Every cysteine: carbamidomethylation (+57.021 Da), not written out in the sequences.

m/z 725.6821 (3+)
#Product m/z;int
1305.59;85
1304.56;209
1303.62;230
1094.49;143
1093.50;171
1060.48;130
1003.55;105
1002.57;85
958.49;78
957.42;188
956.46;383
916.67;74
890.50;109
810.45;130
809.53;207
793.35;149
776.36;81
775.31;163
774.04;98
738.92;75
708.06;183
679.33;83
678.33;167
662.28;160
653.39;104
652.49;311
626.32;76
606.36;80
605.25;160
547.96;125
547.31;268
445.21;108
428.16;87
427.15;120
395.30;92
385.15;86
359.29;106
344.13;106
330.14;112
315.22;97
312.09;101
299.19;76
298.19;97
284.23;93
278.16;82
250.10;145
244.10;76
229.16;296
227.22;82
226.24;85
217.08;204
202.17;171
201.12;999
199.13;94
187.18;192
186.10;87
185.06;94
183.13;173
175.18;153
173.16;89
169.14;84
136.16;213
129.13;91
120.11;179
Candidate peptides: {"DLDTIANEPLHYDW[+3.9949]EALR": "good"}
PTMs: oxidation to kynurenine on W14; Theoretical neutral mass: 2174.0280 Da; Share of listed intensity explained: 50%; Bonds covered: 12 of 17; Observed mass: 2174.024 Da
Peak labels:
* 201.12 = a2
* 956.46 = y7
* 652.49 = y10(2+)
* 229.16 = b2
* 547.31 = y8(2+)
* 1303.62 = y10
* 136.16 = imm(Y)
* 1304.56 = y10 M+1
* 809.53 = y13(2+)
* 957.42 = y7 M+1
* 1093.50 = y8
* 678.33 = y5
* 175.18 = y1
* 793.35 = y6
* 1094.49 = y8 M+1
* 427.15 = b4-H2O
* 445.21 = b4
* 344.13 = b3
* 359.29 = y3
* 774.04 = y12(2+)
* 679.33 = y5 M+1
* 916.67 = y15(2+)

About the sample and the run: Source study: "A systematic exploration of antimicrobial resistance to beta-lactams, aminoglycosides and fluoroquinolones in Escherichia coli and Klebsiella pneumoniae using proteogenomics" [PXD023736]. The specimen is from Escherichia coli. Clinical Escherichia coli and Klebsiella pneumoniae isolates were profiled by whole genome sequencing, broth microdilution susceptibility testing and shotgun proteomics to see which antimicrobial resistance proteins can be detected by LC-MS/MS and explain resistance to beta-lactams, aminoglycosides and fluoroquinolones. Protein abundances, including porins, were compared between resistant and susceptible isolates. The sample: material: cell pellet; medium: Mueller-Hinton II broth; time: overnight culture. Digested with trypsin. Acquired on Orbitrap Fusion Lumos with HCD. The fragment scans are low resolution (about ±0.5 m/z).